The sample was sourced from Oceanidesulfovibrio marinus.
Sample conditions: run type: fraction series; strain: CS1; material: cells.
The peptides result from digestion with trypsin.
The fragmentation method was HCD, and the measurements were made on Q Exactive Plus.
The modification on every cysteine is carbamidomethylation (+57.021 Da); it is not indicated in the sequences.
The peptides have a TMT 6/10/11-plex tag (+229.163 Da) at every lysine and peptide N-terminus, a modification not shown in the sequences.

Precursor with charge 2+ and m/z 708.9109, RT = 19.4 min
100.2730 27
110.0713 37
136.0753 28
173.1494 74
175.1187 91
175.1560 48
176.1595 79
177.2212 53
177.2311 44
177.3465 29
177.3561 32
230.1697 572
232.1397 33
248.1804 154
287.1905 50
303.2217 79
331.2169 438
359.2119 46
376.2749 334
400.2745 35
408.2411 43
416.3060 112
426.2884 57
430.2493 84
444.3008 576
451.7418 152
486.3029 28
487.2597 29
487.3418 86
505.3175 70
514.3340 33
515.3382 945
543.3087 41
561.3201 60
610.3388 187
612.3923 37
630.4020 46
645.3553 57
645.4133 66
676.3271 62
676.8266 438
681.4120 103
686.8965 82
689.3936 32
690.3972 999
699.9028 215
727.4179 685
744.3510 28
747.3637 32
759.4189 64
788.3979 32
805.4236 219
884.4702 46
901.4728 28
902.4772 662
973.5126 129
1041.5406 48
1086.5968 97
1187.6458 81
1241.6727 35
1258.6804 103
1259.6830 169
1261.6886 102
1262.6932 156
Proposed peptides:
- TIAPN(deam)GQEK: secure
Modified residues: deamidation on N5
Molecular formula: C56[13C]8H107N13[15N]2O20
Theoretical neutral mass: 1415.8026 Da
Error: +3.3 ppm
Share of listed intensity explained: 69%
Backbone bonds with an ion: 7 of 8
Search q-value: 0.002
Peak assignments: 376.2749 is y1, 505.3175 is y2, 690.3972 is y4, 805.4236 is y5, 902.4772 is y6, 451.7418 is y6^2, 973.5126 is y7, 487.2597 is y7^2, 1086.5968 is y8, 331.2169 is b1, 444.3008 is b2, 515.3382 is b3, 612.3923 is b4, 727.4179 is b5, 1041.5406 is b8, 788.3979 is y5-NH3, 884.4702 is y6-H2O, 426.2884 is b2-H2O, 303.2217 is a1, 416.3060 is a2, 487.3418 is a3, 699.9028 is precursor-H2O^2, 230.1697 is whole tag